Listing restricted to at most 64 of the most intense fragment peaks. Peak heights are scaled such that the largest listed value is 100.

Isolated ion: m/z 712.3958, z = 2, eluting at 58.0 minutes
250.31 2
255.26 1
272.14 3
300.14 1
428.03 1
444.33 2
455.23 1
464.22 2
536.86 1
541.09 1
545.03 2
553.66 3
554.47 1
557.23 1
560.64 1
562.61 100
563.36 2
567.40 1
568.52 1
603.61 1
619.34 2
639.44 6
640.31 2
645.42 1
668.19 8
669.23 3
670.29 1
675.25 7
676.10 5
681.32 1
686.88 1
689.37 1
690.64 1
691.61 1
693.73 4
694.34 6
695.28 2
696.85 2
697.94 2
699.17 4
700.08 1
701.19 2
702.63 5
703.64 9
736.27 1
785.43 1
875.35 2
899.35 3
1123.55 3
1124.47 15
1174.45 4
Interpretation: WLPQNDLLGHPK(+6.02) (tentative, 50%); else WIPQNDLLGHPK(+6.02) (tentative, 50%)
Leucine and isoleucine cannot be told apart here.
Precursor neutral mass: 1422.777 Da
Identified fragments, taking the likeliest candidate: y10^2 562.61, y10 1124.47, p-H2O^2 703.64, b5 639.44, b10 1174.45, y8 899.35, a2 272.14, y11^2 619.34, b5 iso1 640.31

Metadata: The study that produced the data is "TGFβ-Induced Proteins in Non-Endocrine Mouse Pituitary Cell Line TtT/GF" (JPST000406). Organism of origin: Mus musculus. Sample details: strain: TtT/GF; material: cultured cells; silac mix: vehicle (light) and SB431542 TGFβ receptor I inhibitor (heavy); fraction: fraction 15. Protein cleavage by trypsin. What were the spectra measured on? LTQ Orbitrap. Fragments were measured at unit resolution, so match them within 0.5 m/z.